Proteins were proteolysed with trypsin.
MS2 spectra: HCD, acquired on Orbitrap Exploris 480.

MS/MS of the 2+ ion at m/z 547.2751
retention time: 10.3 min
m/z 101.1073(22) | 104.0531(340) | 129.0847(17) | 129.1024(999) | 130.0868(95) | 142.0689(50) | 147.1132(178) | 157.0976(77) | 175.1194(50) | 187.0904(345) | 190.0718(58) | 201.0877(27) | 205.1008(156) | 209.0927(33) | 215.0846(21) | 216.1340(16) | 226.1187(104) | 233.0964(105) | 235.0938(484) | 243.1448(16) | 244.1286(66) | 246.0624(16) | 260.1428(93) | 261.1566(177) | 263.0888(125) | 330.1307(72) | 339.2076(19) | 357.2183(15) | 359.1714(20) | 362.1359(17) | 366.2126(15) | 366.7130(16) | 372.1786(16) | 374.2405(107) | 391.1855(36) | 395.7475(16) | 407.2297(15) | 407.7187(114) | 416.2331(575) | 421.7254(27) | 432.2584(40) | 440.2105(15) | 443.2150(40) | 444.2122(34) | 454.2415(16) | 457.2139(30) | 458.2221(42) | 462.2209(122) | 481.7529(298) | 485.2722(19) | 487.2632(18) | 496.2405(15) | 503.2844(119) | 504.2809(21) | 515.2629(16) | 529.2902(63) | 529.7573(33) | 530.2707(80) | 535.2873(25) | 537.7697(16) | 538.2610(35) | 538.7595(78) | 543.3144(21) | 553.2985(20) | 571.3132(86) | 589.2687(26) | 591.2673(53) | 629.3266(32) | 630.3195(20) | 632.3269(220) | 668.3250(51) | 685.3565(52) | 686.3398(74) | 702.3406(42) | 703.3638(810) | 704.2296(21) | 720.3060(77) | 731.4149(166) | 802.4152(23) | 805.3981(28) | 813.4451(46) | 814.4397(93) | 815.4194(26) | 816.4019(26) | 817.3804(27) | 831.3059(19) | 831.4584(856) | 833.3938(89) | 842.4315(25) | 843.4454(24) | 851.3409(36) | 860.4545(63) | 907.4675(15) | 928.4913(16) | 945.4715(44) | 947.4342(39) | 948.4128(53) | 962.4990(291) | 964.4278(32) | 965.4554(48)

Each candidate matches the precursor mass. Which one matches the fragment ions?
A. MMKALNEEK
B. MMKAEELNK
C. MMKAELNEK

Candidate B.

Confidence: 99%
Peaks accounted for: {"101.1073": "imm(K)", "104.0531": "imm(M)", "129.1024": "y(1)-H2O", "130.0868": "y(1)-NH3", "147.1132": "y(1)", "201.0877": "int(AE)", "235.0938": "a(2)", "243.1448": "y(2)-H2O", "244.1286": "y(2)-NH3", "260.1428": "int(MK)", "261.1566": "y(2)", "263.0888": "b(2)", "330.1307": "int(AEE)", "357.2183": "y(3)-NH3", "372.1786": "int(EEL)", "374.2405": "y(3)", "391.1855": "b(3)", "407.2297": "y(7)-H2O²⁺", "407.7187": "y(7)-NH3²⁺", "416.2331": "y(7)²⁺", "443.2150": "int(AEEL)", "444.2122": "b(4)-H2O", "458.2221": "int(KAEE)", "462.2209": "b(4)", "481.7529": "y(8)²⁺", "485.2722": "y(4)-H2O", "503.2844": "y(4)", "538.7595": "parent-NH3²⁺", "591.2673": "b(5)", "632.3269": "y(5)", "685.3565": "y(6)-H2O", "686.3398": "y(6)-NH3", "703.3638": "y(6)", "720.3060": "b(6)", "805.3981": "a(7)", "813.4451": "y(7)-H2O", "814.4397": "y(7)-NH3", "831.4584": "y(7)", "833.3938": "b(7)", "945.4715": "y(8)-NH3", "947.4342": "b(8)", "962.4990": "y(8)"}